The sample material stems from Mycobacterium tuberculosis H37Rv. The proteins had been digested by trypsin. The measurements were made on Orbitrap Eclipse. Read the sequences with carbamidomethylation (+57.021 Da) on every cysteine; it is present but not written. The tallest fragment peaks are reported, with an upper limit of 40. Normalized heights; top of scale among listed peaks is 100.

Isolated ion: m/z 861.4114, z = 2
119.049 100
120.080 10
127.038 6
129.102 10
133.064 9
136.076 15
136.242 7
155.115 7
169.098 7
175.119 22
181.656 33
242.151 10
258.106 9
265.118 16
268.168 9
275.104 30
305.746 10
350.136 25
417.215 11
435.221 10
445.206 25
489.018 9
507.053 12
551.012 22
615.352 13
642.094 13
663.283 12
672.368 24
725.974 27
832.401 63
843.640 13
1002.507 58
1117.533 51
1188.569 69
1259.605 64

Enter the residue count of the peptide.
Peptide length = 16 residues.

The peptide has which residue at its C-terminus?
The residue is arginine (R).

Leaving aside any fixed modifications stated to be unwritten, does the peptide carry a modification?
Modifications to report: none.

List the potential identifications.
EYGLAADGICGPETLR
Probability correct: 0.99

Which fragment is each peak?
1188.569 is y11 | 1259.605 is y12 | 832.401 is y7 | 1002.507 is y9 | 1117.533 is y10 | 275.104 is b2-H2O | 445.206 is b4-H2O | 350.136 is b3 | 672.368 is y6 | 175.119 is y1 | 265.118 is a2 | 136.076 is imm Y | 615.352 is y5 | 242.151 is internal-GLA | 258.106 is internal-AAD